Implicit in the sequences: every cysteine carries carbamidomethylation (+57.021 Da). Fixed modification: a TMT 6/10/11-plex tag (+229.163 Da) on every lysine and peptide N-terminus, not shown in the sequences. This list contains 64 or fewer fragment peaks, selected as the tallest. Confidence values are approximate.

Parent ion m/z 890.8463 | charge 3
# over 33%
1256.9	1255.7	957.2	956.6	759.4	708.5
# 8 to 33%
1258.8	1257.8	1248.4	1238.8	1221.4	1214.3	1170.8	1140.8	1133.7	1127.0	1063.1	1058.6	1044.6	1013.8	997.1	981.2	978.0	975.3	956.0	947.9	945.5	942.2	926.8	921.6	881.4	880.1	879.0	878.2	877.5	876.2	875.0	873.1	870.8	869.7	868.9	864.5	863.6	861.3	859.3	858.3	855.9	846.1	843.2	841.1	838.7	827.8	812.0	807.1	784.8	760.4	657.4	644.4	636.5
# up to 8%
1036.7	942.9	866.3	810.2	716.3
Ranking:
1. TSLLDWLKPNSQLAVQGVSR	very strong, 99%
Intensity explained: 45%
Backbone bonds with an ion: 11 of 19
Taxon: Rattus norvegicus
Precursor neutral mass: 2669.517 Da
Cleavage: one end was not made by the enzyme
Annotation: b4 = 644.4, b8^2 = 708.5, y7 = 716.3, b5 = 759.4, b5 isotope = 760.4, y13^2 = 807.1, y14^2 = 863.6, b12^2 = 921.6, b6 = 945.5, y15^2 = 956.6, b13^2 = 978.0, b14^2 = 1013.8, y10 = 1044.6, b7 = 1058.6, b15^2 = 1063.1, y19^2 = 1170.8, y12 = 1255.7

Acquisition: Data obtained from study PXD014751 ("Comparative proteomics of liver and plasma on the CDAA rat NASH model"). Sample: Rattus norvegicus. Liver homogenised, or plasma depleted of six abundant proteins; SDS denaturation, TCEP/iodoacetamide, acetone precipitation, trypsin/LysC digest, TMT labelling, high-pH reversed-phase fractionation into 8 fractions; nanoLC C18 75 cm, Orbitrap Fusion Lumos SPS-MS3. Conditions of this sample: strain: Han Wistar (RjHan:WI); time: 12 weeks on diet; diet: CDAA and CSAA animals mixed in one TMT plex. Proteolysis: trypsin. The mass spectrometer used was Orbitrap Fusion Lumos, with CID as the fragmentation method. Expect fragment mass errors of up to 0.5 m/z.